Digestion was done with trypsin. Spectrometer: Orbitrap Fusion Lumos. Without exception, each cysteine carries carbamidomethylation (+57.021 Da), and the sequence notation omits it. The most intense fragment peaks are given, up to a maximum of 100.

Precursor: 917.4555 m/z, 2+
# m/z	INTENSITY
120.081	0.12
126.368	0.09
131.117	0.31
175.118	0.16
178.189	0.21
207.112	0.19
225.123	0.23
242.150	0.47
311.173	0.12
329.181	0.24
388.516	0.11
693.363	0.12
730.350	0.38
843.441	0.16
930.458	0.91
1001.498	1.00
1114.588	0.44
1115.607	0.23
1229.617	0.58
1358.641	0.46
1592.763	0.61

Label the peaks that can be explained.
175.118 y1 | 730.350 y6 | 843.441 y7 | 930.458 y8 | 1001.498 y9 | 1114.588 y10 | 1229.617 y11 | 1358.641 y12 | 1592.763 y14 | 242.150 b2 | 329.181 b3 | 225.123 b2-NH3 | 311.173 b3-H2O | 120.081 F immonium

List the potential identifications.
LQSFEDLASISTYGFR, 99%